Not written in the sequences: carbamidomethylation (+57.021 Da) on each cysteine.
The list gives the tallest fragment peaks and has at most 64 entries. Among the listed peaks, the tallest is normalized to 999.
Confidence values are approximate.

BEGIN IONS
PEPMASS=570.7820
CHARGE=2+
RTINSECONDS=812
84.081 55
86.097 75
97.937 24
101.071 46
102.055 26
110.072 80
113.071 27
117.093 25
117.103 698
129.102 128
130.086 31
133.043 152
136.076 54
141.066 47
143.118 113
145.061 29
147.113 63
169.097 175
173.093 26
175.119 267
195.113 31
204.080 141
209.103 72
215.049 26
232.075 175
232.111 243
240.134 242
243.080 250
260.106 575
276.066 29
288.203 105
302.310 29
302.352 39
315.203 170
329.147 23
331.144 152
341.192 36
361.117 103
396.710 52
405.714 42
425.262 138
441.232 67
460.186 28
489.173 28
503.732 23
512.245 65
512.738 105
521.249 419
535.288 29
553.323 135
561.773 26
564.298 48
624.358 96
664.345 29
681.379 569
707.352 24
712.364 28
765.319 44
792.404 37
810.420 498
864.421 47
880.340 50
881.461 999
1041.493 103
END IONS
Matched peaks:
- 86.10: immonium L/I
- 101.07: immonium Q
- 102.06: immonium E
- 110.07: immonium H
- 133.04: immonium C(cam)
- 175.12: y1
- 204.08: internal CA-CO
- 232.08: internal CA
- 232.11: a2
- 260.11: b2
- 288.20: y2
- 329.15: internal AEGA
- 331.14: b3
- 341.19: y6++
- 361.12: internal CAE
- 396.71: y7-H2O++
- 405.71: y7++
- 425.26: y3
- 441.23: y8++
- 460.19: b4
- 512.25: y9-H2O++
- 512.74: y9-NH3++
- 521.25: y9++
- 553.32: y4
- 561.77: parent-H2O++
- 624.36: y5
- 681.38: y6
- 792.40: y7-H2O
- 810.42: y7
- 881.46: y8
- 1041.49: y9
Sequence: VCAEGAQHIR
Estimated probability: 0.99
Elemental formula: C46H77N17O15S | Calculated monoisotopic mass: 1139.5506 Da | Explained intensity: 67% | Bond coverage: 9 of 9 | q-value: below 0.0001 | Neutral mass: 1139.549 Da | Order not fixed by the main ion series: none

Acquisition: Sampled organism(s): Giardia duodenalis assemblage B. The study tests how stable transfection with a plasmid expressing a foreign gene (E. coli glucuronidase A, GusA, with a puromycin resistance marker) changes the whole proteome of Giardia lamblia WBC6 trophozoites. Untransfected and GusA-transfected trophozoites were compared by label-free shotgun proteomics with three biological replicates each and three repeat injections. The peptides come from proteins digested with trypsin. Instrument and fragmentation method: Q Exactive HF, HCD.